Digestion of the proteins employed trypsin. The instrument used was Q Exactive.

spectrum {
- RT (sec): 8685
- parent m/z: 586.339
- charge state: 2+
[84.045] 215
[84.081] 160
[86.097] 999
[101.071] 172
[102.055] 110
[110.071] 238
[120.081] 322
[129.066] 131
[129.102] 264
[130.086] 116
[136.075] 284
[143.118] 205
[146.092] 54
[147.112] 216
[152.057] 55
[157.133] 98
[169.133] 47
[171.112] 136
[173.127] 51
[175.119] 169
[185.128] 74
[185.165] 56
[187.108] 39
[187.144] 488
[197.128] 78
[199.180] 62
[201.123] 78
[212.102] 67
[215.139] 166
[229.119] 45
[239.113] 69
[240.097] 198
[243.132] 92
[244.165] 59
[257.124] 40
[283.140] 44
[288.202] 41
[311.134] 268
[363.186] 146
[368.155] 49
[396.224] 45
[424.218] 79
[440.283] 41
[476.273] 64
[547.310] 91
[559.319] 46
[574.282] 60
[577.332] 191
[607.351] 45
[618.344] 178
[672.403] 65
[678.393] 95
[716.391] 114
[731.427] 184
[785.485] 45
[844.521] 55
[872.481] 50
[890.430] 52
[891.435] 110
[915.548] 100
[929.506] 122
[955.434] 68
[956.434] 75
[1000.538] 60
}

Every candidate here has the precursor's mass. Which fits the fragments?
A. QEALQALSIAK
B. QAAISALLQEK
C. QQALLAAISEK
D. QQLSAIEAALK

Answer: C (QQALLAAISEK). Counting the matched b and y ions gives 1 for A, 1 for B, 8 for C and 3 for D.

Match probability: 0.99
Peak assignments: y1 = 147.112, y3 = 363.186, y4 = 476.273, y5 = 547.310, y6 = 618.344, y7 = 731.427, y9 = 915.548, b2 = 257.124, y1-H2O = 129.102, y1-NH3 = 130.086, b2-H2O = 239.113, b2-NH3 = 240.097, b3-NH3 = 311.134, b4-NH3 = 424.218, b6-H2O = 607.351, b7-H2O = 678.393, a1 = 101.071, prec-H2O^2+ = 577.332, internal AL-CO = 157.133, internal IS-CO = 173.127, internal AL = 185.128, internal IS = 201.123, imm E-H2O = 84.045, imm K-NH3 = 84.081, imm L/I = 86.097, imm E = 102.055